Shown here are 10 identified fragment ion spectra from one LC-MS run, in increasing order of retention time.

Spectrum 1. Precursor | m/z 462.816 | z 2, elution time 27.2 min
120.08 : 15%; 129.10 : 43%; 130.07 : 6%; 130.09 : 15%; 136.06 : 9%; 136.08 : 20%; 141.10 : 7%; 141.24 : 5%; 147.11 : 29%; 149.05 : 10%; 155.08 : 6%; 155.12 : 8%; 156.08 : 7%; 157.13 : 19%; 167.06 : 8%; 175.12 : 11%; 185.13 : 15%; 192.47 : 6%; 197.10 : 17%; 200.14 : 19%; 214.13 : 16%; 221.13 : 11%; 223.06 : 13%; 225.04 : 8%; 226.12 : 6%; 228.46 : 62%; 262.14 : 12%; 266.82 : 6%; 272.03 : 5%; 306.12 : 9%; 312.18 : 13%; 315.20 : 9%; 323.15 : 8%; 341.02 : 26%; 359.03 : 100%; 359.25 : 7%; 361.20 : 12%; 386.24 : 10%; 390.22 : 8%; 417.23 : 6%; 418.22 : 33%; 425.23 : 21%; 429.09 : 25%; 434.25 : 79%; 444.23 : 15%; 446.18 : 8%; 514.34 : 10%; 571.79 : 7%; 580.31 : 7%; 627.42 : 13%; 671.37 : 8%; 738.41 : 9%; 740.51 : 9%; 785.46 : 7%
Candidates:
#1 LALLKAPAK [90%]
Marked peaks: 147.11: y1 +K | 315.20: y3 +PA | 386.24: y4 +A | 514.34: y5 +K | 627.42: y6 +L | 740.51: y7 +L | 185.13: b2 +LA | 129.10: y1-H2O | 130.09: y1-NH3 | 200.14: y2-H2O | 157.13: a2

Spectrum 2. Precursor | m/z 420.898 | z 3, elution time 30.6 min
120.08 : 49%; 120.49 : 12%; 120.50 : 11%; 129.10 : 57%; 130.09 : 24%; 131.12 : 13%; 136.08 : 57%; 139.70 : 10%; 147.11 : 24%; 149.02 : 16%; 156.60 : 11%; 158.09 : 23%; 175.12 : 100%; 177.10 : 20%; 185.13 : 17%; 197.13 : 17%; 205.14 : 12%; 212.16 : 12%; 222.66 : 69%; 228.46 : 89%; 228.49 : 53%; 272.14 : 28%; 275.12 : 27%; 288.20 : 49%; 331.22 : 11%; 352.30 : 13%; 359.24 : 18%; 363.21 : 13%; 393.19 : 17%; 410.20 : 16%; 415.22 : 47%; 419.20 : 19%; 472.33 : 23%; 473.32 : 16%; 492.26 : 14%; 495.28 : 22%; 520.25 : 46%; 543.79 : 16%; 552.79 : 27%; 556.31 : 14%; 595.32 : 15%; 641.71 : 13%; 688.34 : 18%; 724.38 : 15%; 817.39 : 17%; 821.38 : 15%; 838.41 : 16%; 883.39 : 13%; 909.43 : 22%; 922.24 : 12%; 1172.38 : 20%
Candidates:
#1 RDFTPAELRR [99%]
Marked peaks: 175.12: y1 +R | 331.22: y2 +R | 222.66: y3²⁺ +L | 495.28: y8²⁺ | 552.79: y9²⁺ +D | 272.14: b2 +RD | 419.20: b3 +F | 520.25: b4 +T | 688.34: b6 +PA | 817.39: b7 +E | 543.79: b9²⁺ +LR | 158.09: y1-NH3 | 556.31: y4-NH3 | 415.22: precursor-NH3³⁺ | 120.08: immonium F

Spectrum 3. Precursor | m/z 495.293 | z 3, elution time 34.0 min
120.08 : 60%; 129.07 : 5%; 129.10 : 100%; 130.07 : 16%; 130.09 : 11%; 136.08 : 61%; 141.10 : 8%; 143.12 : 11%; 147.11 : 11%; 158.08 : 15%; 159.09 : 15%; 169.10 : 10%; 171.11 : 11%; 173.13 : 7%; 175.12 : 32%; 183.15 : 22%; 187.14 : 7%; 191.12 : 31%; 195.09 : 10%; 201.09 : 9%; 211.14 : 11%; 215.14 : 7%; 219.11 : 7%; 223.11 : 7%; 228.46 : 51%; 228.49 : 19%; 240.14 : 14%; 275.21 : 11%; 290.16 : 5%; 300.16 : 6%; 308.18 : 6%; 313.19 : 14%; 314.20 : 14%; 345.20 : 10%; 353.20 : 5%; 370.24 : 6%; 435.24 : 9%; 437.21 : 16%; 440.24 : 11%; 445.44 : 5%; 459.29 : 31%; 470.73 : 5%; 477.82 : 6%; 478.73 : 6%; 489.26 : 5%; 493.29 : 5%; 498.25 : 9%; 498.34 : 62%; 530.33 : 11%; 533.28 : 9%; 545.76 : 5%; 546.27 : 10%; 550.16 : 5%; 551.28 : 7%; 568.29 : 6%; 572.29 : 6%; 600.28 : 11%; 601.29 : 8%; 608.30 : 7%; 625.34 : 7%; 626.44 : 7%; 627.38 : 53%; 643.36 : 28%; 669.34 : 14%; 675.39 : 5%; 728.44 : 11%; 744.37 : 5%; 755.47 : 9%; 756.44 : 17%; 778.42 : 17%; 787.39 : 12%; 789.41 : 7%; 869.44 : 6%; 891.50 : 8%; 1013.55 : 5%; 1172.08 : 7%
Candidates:
#1 KAAVSWLTPAPSKK [99%]
Marked peaks: 147.11: y1 +K | 275.21: y2 +K | 459.29: y4 +PS | 530.33: y5 +A | 627.38: y6 +P | 314.20: y6²⁺ | 728.44: y7 +T | 370.24: b4 | 643.36: b6 +SW | 756.44: b7 +L | 129.10: y1-H2O | 130.09: y1-NH3 | 625.34: b6-H2O | 313.19: internal PSK | 159.09: immonium W
Probably mixed in: HGIEYQEKPLLR (3+), giving 175.12: y1 | 195.09: b2 | 437.21: b4 | 498.34: y4 | 600.28: b5 | 626.44: y5

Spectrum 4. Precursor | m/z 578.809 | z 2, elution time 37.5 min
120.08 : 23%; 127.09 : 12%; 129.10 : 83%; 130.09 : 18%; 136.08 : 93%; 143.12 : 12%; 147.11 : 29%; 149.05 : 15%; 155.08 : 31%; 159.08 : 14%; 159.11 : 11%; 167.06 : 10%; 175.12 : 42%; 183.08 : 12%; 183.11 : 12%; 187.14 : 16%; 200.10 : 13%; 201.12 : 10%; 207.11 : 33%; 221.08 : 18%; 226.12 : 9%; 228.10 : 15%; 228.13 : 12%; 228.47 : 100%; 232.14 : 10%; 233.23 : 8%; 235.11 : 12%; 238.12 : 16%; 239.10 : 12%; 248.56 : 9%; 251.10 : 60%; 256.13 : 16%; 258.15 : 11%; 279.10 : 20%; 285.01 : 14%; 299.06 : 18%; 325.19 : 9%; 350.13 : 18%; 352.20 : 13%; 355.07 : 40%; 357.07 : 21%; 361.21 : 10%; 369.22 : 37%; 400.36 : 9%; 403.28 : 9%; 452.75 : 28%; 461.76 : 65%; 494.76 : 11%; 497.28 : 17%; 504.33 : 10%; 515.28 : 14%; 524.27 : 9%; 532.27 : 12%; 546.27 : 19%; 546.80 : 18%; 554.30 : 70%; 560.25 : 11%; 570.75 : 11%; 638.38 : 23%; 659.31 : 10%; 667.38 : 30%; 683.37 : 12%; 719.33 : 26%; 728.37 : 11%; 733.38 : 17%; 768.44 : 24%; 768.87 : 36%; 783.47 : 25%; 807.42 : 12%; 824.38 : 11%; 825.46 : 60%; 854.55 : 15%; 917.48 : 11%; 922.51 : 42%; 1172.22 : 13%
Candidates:
#1 YAPGTLGQPPR [99%]
Marked peaks: 175.12: y1 +R | 369.22: y3 +PP | 497.28: y4 +Q | 554.30: y5 +G | 667.38: y6 +L | 768.44: y7 +T | 825.46: y8 +G | 922.51: y9 +P | 461.76: y9²⁺ | 235.11: b2 +YA | 352.20: y3-NH3 | 452.75: y9-H2O²⁺ | 207.11: a2 | 238.12: internal PGT-H2O | 256.13: internal PGT | 136.08: immonium Y

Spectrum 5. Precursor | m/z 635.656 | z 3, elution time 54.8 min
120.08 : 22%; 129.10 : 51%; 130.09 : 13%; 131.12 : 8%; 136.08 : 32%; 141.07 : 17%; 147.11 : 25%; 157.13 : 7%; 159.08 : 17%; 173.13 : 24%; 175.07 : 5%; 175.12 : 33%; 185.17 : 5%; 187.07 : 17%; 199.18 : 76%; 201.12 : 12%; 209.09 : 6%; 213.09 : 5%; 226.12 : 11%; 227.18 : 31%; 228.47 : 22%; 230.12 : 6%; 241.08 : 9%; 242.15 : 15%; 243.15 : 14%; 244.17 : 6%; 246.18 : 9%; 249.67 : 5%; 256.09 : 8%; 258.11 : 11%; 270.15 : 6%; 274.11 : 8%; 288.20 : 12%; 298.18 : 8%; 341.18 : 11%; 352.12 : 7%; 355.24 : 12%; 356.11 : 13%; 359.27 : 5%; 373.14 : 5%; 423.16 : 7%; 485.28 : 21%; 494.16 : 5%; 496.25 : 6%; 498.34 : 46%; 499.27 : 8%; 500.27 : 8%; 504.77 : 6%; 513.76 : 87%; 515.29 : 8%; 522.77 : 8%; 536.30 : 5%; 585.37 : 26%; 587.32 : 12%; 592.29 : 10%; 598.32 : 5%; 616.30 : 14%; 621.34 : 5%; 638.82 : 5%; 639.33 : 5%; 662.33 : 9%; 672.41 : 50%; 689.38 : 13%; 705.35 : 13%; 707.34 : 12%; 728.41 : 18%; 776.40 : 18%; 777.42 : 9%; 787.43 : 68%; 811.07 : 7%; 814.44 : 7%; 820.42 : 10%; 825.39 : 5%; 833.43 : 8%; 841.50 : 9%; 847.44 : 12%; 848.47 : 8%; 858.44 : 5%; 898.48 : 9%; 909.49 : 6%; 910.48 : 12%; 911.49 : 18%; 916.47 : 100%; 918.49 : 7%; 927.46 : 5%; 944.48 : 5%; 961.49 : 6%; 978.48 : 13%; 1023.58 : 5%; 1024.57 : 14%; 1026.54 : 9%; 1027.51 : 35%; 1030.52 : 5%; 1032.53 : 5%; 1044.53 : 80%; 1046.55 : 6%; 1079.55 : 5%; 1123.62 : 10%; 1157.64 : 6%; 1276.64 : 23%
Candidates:
#1 ADSINKPFAQQCQDLVK [90%]
Marked peaks: 147.11: y1 +K | 246.18: y2 +V | 359.27: y3 +L | 705.35: y6 +CQD | 833.43: y7 +Q | 961.49: y8 +Q | 1032.53: y9 +A | 1276.64: y11 +PF | 638.82: y11²⁺ | 187.07: b2 +AD | 274.11: b3 +S | 944.48: b9 | 129.10: y1-H2O | 130.09: y1-NH3 | 256.09: b3-H2O | 927.46: b9-NH3 | 592.29: b11-NH3²⁺ | 707.34: b13-H2O²⁺ | 159.08: a2 | 120.08: immonium F
Probably mixed in: LLQEDSSPLLR (2+), giving 175.12: y1 | 227.18: b2 | 288.20: y2 | 355.24: b3 | 498.34: y4 | 585.37: y5 | 672.41: y6 | 787.43: y7 | 916.47: y8 | 1044.53: y9

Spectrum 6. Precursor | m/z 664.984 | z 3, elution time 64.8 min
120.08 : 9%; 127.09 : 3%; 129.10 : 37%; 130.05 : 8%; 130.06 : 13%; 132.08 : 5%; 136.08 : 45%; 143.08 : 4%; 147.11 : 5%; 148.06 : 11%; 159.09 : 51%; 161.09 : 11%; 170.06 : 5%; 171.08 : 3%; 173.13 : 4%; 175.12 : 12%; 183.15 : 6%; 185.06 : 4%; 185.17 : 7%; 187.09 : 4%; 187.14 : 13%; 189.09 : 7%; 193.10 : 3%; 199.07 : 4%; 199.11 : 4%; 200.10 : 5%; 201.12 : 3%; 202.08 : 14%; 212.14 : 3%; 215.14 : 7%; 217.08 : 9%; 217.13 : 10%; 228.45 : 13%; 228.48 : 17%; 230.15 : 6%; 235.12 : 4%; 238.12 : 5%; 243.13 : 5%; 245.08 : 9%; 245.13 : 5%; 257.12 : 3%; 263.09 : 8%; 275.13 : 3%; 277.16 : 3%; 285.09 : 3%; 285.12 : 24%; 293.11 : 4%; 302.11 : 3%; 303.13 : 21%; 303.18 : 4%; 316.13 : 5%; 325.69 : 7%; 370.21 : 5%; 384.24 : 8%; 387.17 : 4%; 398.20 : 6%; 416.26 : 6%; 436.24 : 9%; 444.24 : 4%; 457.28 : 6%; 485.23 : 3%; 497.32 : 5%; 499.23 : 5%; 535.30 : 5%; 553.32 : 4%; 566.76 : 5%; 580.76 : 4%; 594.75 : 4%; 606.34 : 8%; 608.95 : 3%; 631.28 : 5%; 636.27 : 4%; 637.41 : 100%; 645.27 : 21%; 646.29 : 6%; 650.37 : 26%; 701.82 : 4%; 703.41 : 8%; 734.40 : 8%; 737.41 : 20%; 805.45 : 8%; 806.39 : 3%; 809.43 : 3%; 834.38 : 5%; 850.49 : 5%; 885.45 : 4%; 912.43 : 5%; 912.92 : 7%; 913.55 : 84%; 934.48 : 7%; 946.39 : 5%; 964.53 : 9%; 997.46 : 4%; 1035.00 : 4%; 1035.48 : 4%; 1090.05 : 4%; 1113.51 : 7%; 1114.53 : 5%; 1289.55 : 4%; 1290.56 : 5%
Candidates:
#1 WEAVDESELEAQAVTTSK [90%]
Marked peaks: 147.11: y1 +K | 436.24: y4 +TTS | 535.30: y5 +V | 606.34: y6 +A | 734.40: y7 +Q | 805.45: y8 +A | 934.48: y9 +E | 316.13: b2 +WE | 387.17: b3 +A | 946.39: b8 | 129.10: y1-H2O | 159.09: immonium W

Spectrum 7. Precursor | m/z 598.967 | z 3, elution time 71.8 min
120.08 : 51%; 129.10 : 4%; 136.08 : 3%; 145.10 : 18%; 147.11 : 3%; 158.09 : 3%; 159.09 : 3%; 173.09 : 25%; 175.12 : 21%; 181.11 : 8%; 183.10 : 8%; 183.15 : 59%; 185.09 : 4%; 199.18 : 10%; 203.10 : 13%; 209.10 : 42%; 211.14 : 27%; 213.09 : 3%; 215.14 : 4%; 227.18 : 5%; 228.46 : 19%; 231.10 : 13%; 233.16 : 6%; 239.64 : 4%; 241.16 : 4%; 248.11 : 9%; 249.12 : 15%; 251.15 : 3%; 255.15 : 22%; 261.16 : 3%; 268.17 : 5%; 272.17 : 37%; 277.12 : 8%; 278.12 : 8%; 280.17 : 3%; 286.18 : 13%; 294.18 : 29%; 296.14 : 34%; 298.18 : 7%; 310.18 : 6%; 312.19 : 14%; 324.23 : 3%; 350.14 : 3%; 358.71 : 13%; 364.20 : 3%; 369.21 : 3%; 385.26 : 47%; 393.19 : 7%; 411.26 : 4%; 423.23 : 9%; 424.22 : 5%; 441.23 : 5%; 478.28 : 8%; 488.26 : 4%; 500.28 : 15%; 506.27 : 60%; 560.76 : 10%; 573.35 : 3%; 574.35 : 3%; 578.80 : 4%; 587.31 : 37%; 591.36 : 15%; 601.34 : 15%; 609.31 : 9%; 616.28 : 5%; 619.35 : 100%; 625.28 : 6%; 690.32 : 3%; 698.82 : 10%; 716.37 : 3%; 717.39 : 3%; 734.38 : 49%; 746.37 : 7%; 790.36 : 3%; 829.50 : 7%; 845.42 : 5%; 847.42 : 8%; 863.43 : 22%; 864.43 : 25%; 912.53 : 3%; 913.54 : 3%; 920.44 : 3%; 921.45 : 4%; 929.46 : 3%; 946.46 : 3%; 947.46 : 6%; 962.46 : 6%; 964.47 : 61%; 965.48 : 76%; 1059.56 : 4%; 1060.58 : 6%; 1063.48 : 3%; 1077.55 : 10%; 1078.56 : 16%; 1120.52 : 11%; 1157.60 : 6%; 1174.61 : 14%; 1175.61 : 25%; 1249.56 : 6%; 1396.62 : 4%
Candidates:
#1 TALIFEGTDTHWTFR [99%]
Marked peaks: 175.12: y1 +R | 423.23: y3 +TF | 609.31: y4 +W | 746.37: y5 +H | 847.42: y6 +T | 424.22: y6²⁺ | 962.46: y7 +D | 1063.48: y8 +T | 1120.52: y9 +G | 560.76: y9²⁺ | 1249.56: y10 +E | 625.28: y10²⁺ | 1396.62: y11 +F | 698.82: y11²⁺ | 173.09: b2 +TA | 286.18: b3 +L | 158.09: y1-NH3 | 616.28: y10-H2O²⁺ | 690.32: y11-NH3²⁺ | 268.17: b3-H2O | 145.10: a2 | 120.08: immonium F | 159.09: immonium W
Probably mixed in: HASPILPITEFSDIPR (3+), giving 209.10: b2 | 272.17: y2 | 296.14: b3 | 385.26: y3 | 393.19: b4 | 500.28: y4 | 506.27: b5 | 587.31: y5 | 619.35: b6 | 734.38: y6 | 863.43: y7 | 964.47: y8 | 1077.55: y9 | 1174.61: y10

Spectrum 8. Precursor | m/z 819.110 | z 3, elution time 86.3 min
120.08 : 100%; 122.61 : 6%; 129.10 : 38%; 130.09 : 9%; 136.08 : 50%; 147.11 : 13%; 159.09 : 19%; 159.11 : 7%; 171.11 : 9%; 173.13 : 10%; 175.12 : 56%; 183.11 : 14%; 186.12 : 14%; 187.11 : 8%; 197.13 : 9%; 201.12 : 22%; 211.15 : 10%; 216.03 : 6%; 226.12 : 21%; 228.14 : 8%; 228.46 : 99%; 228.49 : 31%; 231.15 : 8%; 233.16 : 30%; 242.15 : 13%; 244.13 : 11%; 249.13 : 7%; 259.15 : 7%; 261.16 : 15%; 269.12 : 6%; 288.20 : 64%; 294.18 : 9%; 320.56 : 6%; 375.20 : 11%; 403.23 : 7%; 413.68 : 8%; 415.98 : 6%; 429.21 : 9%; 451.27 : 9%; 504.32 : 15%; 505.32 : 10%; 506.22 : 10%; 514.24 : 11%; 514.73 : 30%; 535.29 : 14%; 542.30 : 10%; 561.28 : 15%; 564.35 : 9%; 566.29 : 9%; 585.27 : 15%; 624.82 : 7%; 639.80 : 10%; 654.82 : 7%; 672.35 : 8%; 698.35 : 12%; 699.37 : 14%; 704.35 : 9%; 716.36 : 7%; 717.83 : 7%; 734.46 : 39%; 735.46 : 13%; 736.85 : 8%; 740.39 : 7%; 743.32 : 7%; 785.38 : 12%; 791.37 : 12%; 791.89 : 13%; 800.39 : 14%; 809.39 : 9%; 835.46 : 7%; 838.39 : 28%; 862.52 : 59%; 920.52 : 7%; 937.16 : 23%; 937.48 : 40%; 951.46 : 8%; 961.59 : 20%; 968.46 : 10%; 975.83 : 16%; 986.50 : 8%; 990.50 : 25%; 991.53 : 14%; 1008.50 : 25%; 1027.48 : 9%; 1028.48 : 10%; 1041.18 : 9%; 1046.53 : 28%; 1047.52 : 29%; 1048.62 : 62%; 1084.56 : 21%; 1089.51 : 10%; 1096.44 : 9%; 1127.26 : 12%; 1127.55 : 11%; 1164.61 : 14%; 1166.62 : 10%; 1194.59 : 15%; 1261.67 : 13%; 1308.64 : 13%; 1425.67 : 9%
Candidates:
#1 SDGLRGLYQGFNVSVQGIIIYR [98%]
Marked peaks: 175.12: y1 +R | 451.27: y3 +IY | 564.35: y4 +I | 734.46: y6 +GI | 862.52: y7 +Q | 961.59: y8 +V | 1048.62: y9 +S | 699.37: b7 | 990.50: b9 +YQ | 1047.52: b10 +G | 1194.59: b11 +F | 1308.64: b12 +N | 654.82: b12²⁺ | 704.35: b13²⁺ +V | 937.48: b18-H2O²⁺ | 120.08: immonium F | 136.08: immonium Y

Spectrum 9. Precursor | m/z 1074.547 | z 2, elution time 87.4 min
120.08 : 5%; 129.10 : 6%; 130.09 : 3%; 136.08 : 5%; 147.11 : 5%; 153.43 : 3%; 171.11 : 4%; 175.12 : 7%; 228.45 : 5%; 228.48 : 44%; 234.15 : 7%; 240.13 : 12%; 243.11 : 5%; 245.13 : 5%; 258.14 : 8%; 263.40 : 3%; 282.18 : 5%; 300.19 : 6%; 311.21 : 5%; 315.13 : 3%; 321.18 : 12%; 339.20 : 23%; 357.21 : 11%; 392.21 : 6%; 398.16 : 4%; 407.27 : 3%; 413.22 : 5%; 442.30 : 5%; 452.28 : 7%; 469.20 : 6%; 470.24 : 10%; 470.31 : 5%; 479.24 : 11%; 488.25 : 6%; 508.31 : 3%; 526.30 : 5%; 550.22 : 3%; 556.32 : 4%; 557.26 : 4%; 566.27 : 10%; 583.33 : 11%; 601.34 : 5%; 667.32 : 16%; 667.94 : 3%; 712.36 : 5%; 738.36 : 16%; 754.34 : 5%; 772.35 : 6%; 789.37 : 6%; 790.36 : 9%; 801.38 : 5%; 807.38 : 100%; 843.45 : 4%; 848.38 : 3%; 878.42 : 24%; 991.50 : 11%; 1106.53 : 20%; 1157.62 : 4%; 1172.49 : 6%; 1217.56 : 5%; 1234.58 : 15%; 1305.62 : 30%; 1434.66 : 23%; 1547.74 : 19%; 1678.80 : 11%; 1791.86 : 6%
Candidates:
#1 KEVLMKTLWGDYYINM(ox)K [90%]
Marked peaks: 147.11: y1 +K | 1547.74: y12 | 1678.80: y13 +M | 1791.86: y14 +L | 258.14: b2 +KE | 357.21: b3 +V | 601.34: b5 +LM | 129.10: y1-H2O | 130.09: y1-NH3 | 667.32: y5-NH3 | 240.13: b2-H2O | 339.20: b3-H2O | 452.28: b4-H2O | 583.33: b5-H2O | 556.32: b9-H2O²⁺ | 136.08: immonium Y

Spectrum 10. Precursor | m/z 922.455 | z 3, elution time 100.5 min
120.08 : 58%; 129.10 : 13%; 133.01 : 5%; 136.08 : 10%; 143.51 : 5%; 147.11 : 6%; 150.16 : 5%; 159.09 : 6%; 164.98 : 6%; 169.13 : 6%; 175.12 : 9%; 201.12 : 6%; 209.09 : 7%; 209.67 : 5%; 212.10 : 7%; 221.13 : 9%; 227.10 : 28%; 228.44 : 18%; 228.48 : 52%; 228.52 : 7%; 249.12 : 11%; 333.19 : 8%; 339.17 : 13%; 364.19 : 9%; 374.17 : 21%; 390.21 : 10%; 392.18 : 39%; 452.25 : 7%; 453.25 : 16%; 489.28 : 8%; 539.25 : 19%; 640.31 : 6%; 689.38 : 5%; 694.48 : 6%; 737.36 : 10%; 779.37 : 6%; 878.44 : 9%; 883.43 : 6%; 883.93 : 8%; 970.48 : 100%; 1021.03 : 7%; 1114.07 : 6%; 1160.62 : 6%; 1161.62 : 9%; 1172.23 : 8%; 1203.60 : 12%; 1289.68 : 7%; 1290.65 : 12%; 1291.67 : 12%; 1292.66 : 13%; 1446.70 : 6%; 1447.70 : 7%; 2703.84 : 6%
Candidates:
#1 (ac)-TTFFTSVPPWIQDAKQEEEVGWK [99%]
Marked peaks: 147.11: y1 +K | 333.19: y2 +W | 390.21: y3 +G | 489.28: y4 +V | 1203.60: y10 | 1446.70: y12 +QD | 970.48: y16²⁺ | 1114.07: y19²⁺ +TSV | 392.18: b3 +(ac)-TTF | 539.25: b4 +F | 640.31: b5 +T | 1447.70: b12 | 129.10: y1-H2O | 227.10: b2-H2O | 374.17: b3-H2O | 364.19: a3 | 221.13: internal TF-CO | 249.12: internal TF | 737.36: internal PPWIQD | 120.08: immonium F | 159.09: immonium W

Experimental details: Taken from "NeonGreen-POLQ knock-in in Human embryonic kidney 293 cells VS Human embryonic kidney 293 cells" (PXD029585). The origin of the sample is Homo sapiens. Pull-down of endogenously NeonGreen-tagged DNA polymerase theta (Polθ) from nuclear extracts of HEK-293T knock-in cells to identify its binding partners, compared with the same beads incubated in extracts of untagged parental HEK cells. The study addresses how Polθ repairs DNA double-strand breaks in mitosis and interacts with homologous recombination proteins; three independent experiments were analysed. Nuclear extracts (5 mg) immunoprecipitated with mNeonGreen-Trap magnetic agarose beads, on-bead trypsin/LysC digestion, C18 StageTip desalting; label-free nanoLC-MS/MS on Orbitrap Exploris 480. Conditions of this sample: strain: HEK-293T; material: nuclear extract; extract: mNeonGreen-Trap immunoprecipitation. Cleaved with trypsin. How were the spectra acquired? On Orbitrap Exploris 480, using HCD.